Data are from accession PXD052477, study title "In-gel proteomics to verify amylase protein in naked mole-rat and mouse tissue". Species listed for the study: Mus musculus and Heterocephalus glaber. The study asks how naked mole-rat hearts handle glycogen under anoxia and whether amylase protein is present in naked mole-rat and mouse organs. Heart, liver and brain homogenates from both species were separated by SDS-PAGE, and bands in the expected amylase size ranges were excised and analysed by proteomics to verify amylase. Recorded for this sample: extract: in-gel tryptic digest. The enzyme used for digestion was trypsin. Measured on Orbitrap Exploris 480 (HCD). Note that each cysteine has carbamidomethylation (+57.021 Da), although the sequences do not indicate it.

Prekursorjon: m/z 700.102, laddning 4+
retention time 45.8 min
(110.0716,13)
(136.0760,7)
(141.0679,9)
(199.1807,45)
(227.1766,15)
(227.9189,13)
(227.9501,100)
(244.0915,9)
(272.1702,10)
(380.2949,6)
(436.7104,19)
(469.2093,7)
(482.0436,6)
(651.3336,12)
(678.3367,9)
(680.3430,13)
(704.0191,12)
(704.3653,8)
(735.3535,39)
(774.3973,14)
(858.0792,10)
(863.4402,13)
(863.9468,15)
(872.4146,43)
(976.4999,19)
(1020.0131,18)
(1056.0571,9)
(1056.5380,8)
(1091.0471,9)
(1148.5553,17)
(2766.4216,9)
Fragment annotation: y2 at 272.1702, y5 at 678.3367, y6 at 735.3535, y7 at 872.4146, y7²⁺ at 436.7104, y9 at 1148.5553, y14²⁺ at 863.4402, y16²⁺ at 976.4999, y16³⁺ at 651.3336, y17²⁺ at 1020.0131, y17³⁺ at 680.3430, y18³⁺ at 704.0191, y19²⁺ at 1091.0471, b2 at 227.1766, a2 at 199.1807, internal GEG at 244.0915, imm H at 110.0716, imm Y at 136.0760, y14²⁺ M+1 at 863.9468
Best hit: ILGEGM(ox)AASPEHIDVIYLHGYGWPR
Posterior probability: 90%
Formula: C128H189N33O36S
Monoisotopic mass: 2796.3694 Da
Explained intensity: 63%
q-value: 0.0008
Precursor neutral mass: 2796.379 Da
Cleavage: one end was not made by the enzyme
Residues the ladder does not order: G3-M6, P10-E11, H12-I16, Y17-L18, Y21-W23, P24-R25